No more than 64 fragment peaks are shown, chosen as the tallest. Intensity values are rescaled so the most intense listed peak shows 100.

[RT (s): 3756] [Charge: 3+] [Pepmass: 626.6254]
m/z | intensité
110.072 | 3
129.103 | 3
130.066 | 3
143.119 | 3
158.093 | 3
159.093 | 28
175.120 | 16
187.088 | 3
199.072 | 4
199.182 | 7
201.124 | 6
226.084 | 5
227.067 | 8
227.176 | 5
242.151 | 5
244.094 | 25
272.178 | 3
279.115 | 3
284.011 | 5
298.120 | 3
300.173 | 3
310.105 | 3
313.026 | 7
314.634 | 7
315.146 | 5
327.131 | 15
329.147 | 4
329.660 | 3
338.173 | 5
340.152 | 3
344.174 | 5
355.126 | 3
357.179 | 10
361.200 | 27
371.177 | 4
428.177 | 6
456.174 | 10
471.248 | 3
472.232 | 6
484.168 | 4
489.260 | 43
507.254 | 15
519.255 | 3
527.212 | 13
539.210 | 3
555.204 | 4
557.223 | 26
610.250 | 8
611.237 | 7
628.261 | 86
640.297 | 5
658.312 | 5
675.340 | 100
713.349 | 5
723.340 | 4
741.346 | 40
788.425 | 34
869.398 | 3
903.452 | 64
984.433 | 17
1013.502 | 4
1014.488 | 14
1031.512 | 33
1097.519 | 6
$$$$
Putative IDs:
  [Acetyl]-M[Oxidation]TDQEAIQDLWQWR (99%)
Modified residues: acetylation on the N-terminus and oxidation on M1; Calculated monoisotopic mass: 1876.8414 Da; Share of listed intensity explained: 57%; Bond coverage: 7 of 13; Protein match: Nucleophosmin (NPM1, P06748); Order not fixed by the main ion series: M1-I7
Annotated peaks: 675.340 -> y(4), 903.452 -> y(6), 489.260 -> y(3), 788.425 -> y(5), 1031.512 -> y(7), 159.093 -> imm W, 361.200 -> y(2), 244.094 -> internal DQ, 175.120 -> y(1), 507.254 -> y(7)-H2O^2+, 1014.488 -> y(7)-NH3, 357.179 -> internal IQD, 472.232 -> y(3)-NH3, 315.146 -> internal WQ, 658.312 -> y(4)-NH3, 242.151 -> internal IQ, 344.174 -> y(2)-NH3, 338.173 -> y(4)^2+, 329.147 -> internal QEA, 1013.502 -> y(7)-H2O, 329.660 -> y(4)-NH3^2+, 471.248 -> y(3)-H2O, 272.178 -> internal LW-CO, 300.173 -> internal LW, 158.093 -> y(1)-NH3

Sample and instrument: The sample originates from Homo sapiens. The protein sample was treated with trypsin for digestion. Fragmented by HCD.